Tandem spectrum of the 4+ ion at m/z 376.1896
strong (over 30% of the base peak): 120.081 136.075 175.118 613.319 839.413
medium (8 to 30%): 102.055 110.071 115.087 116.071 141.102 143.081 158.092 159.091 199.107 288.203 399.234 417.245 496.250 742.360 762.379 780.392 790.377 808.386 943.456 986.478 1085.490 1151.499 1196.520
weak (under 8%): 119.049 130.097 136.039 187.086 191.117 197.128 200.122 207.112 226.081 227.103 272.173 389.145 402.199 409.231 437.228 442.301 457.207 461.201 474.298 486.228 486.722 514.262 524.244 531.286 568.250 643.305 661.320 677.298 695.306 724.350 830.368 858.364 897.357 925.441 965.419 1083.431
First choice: IWHHSFYNELR
Match confidence: confident
Competing matches: -
Calculated mass: 1500.7262 Da; Cleavages seen: 7 of 10; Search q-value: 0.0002; Stretches of unproven order: I1-H3, H4-S5
Fragment ions:
102.06: imm E
110.07: imm H
120.08: imm F
136.08: imm Y
158.09: y1-NH3
159.09: imm W
175.12: y1
200.12: y3-H2O 2+
272.17: a2
288.20: y2
399.23: y3-H2O
409.23: a3
417.25: y3
437.23: b3
461.20: int WHH
486.23: b7 2+
514.26: y4-NH3
531.29: y4
643.31: b5-H2O
661.32: b5
780.39: a6
790.38: b6-H2O
808.39: b6
1085.49: b8
1196.52: b9-H2O

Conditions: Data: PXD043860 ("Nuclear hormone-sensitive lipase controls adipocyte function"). Sample organism: Homo sapiens. Proteins were proteolysed with trypsin. Measured on Q Exactive. Fragment peaks have been charge-reduced to 1+ wherever their charge could be determined.